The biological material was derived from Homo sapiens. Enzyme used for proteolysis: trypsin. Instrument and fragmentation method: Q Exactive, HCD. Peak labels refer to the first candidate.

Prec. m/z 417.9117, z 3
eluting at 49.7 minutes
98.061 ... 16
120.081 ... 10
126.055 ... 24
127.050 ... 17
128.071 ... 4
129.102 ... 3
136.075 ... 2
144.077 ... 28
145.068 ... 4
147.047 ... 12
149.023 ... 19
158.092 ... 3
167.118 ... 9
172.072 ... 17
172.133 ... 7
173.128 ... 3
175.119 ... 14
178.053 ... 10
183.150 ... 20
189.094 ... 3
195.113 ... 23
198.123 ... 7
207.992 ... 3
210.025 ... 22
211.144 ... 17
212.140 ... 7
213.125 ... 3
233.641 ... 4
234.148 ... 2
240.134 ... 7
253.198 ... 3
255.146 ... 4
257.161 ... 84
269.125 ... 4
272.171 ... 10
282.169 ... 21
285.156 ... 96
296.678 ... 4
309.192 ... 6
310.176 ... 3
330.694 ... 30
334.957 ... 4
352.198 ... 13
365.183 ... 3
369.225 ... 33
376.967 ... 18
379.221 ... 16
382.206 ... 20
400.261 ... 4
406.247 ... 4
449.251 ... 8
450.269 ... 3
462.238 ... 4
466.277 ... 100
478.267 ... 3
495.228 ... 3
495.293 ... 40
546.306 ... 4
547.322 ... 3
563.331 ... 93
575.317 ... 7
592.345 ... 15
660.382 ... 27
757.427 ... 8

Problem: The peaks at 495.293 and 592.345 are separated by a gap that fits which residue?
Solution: The interval measures 97.052 and matches proline (P), residue mass 97.053.

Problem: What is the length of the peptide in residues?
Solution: Number of residues: 11.

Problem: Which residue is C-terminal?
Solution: Arginine (R)

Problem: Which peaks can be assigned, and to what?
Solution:
m/z 144.077: a1+
m/z 158.092: y1-NH3+
m/z 167.118: int(PP-CO)
m/z 172.072: b1+
m/z 175.119: y1+
m/z 183.150: int(LP-CO)
m/z 195.113: int(PP)
m/z 211.144: int(LP)
m/z 233.641: y4++
m/z 255.146: y2-NH3+
m/z 257.161: a2+
m/z 272.171: y2+
m/z 282.169: y5++
m/z 285.156: b2+
m/z 330.694: y6++
m/z 352.198: y3-NH3+
m/z 365.183: b3-NH3+
m/z 369.225: y3+
m/z 379.221: y7++
m/z 382.206: b3+
m/z 449.251: y4-NH3+
m/z 466.277: y4+
m/z 478.267: b4-NH3+
m/z 495.293: b4+
m/z 546.306: y5-NH3+
m/z 563.331: y5+
m/z 575.317: b5-NH3+
m/z 592.345: b5+
m/z 660.382: y6+

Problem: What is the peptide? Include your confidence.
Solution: (cam)-NLPLPPPPPPR (highly likely)

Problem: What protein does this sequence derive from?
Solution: Heterogeneous nuclear ribonucleoprotein K (HNRNPK, P61978), residues 306 to 316.

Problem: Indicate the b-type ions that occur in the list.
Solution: b1, b2, b3, b4 and b5.